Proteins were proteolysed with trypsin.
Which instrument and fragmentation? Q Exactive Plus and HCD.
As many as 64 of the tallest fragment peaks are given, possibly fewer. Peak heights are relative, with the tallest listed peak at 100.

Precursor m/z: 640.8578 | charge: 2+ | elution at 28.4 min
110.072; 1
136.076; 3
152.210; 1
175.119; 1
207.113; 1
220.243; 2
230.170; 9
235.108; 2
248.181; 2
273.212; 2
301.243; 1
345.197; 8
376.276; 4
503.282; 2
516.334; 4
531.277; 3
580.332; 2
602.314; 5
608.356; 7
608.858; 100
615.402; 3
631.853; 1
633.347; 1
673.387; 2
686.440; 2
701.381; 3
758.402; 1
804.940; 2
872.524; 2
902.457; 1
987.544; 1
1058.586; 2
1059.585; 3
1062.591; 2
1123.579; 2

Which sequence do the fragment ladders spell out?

Neutral mass 1279.701 Da (precursor m/z 640.8578, 2+).

With a proton (1.007) as the starting point, the b ladder from the N-terminus reads:
b1 345.197: +344.190 = D with the terminal +229.16
b2 531.277: +186.080 = W
b3 602.314: +71.037 = A
b4 701.381: +99.067 = V
b5 758.402: +57.021 = G
What remains between the final b ion and the whole peptide (MH+, less water)? 504.30 = tentatively K(+229.16) + M(+15.99), order unknown

That gives [TMT6plex]-DWAVG[gap 504.30]; these steps do not settle the rest.

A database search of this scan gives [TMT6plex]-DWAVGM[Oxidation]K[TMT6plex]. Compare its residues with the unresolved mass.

Gap 504.30 -> M[Oxidation]K[TMT6plex] (504.293)
Peptide mass: 1279.700 Da (calculated).

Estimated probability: 99%
Peak labels: intact tag at 230.170, b1+ at 345.197, y1+ at 376.276, a2+ at 503.282, y3-CH4SO+ at 516.334, b2+ at 531.277, y3+ at 580.332, b3+ at 602.314, p-CH4SO++ at 608.858, y4-CH4SO+ at 615.402, p-H2O++ at 631.853, a4+ at 673.387, y5-CH4SO+ at 686.440, b4+ at 701.381, b5+ at 758.402, y6-CH4SO+ at 872.524